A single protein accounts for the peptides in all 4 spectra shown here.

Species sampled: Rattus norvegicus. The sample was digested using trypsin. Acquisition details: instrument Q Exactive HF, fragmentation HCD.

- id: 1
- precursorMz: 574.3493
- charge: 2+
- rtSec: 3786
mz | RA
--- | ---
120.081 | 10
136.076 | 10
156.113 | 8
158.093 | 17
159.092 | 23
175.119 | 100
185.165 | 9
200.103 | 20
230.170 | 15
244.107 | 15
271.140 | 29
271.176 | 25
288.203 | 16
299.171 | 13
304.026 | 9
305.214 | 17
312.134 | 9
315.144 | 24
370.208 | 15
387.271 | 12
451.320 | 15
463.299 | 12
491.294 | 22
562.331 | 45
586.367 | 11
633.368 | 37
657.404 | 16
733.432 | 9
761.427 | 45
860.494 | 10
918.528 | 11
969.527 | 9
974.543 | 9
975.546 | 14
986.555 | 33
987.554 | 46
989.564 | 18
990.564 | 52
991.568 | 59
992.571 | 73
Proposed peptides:
#1 (+304.21)-WAAQVIR (secure)
Explained peaks:
y1 175.119
y2 288.203
y3 387.271
y5 586.367
y6 657.404
b1 491.294
b2 562.331
b3 633.368
b4 761.427
b5 860.494
y1-NH3 158.093
y2-NH3 271.176
a1 463.299
a4 733.432
int. AQ 200.103
int. AAQ 271.140
int. AQV 299.171
int. AAQV 370.208
imm W 159.092
tag ion 305.214

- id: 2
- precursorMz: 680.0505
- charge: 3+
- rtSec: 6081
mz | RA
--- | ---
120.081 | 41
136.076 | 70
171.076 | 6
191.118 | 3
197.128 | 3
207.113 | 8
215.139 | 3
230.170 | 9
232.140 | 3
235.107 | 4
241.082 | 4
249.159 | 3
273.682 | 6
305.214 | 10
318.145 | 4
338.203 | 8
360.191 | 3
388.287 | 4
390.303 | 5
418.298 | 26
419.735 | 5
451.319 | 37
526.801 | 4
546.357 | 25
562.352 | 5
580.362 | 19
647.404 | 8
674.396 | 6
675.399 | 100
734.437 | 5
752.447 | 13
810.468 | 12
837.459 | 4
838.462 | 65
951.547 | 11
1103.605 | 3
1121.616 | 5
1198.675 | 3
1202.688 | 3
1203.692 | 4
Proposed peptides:
#1 (+304.21)-LQEYITSFATEK(+304.21) (secure)
Explained peaks:
y1 451.319
y2 580.362
y4 752.447
b1 418.298
b2 546.357
b3 675.399
b4 838.462
b5 951.547
y2-H2O 562.352
y4-H2O 734.437
b7-H2O 1121.616
a1 390.303
a3 647.404
a4 810.468
int. IT-H2O 197.128
int. SF-CO 207.113
int. IT 215.139
int. SF 235.107
imm F 120.081
imm Y 136.076
tag ion 305.214

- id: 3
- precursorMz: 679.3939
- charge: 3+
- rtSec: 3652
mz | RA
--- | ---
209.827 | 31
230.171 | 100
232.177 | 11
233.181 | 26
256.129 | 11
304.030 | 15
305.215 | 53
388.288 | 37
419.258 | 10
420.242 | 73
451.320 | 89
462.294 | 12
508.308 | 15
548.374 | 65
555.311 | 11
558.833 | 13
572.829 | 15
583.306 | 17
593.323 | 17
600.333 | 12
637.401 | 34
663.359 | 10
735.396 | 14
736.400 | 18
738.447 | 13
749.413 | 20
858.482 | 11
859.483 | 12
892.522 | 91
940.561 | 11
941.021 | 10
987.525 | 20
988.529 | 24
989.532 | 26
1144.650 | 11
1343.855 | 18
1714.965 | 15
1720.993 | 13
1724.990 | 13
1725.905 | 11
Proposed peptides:
#1 (+304.21)-DYK(+304.21)EPGTWK(+304.21) (secure)
Explained peaks:
y1 451.320
y2 637.401
y3 738.447
y5 892.522
b1 420.242
b2 583.306
b3²⁺ 508.308
b4 1144.650
b4²⁺ 572.829
a2 555.311
int. PGT 256.129
tag ion 305.215

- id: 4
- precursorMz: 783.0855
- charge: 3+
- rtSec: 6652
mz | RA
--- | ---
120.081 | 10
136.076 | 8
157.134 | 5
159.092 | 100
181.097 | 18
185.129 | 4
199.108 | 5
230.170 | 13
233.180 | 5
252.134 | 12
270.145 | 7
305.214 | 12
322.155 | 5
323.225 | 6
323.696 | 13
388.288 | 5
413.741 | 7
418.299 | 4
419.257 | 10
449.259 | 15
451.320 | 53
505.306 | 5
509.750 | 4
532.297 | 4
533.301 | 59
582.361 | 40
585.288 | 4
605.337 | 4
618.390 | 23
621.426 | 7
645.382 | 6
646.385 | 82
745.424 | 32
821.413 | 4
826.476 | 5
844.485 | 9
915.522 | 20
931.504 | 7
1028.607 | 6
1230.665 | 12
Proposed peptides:
#1 (+304.21)-NNLPTAISDWWYMK(+304.21) (secure)
Explained peaks:
y1 451.320
y2 582.361
y3 745.424
y4 931.504
b1 419.257
b2 533.301
b3 646.385
b5 844.485
b6 915.522
b7 1028.607
b9 1230.665
b5-H2O 826.476
a2 505.306
a3 618.390
int. AI-CO 157.134
int. PT-H2O 181.097
int. AI 185.129
int. PT 199.108
int. PTA-H2O 252.134
int. PTA 270.145
int. PTAISD 585.288
imm Y 136.076
imm W 159.092
tag ion 305.214

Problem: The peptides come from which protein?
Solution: Flavin-containing monooxygenase 3 (Fmo3, Q9EQ76).

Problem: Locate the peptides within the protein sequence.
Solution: LQEYITSFATEK (87-98), DYKEPGTWK (175-183), NNLPTAISDWWYMK (245-258), WAAQVIR (388-394).

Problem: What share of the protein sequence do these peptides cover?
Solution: They account for 42 of the protein's 531 residues (8%).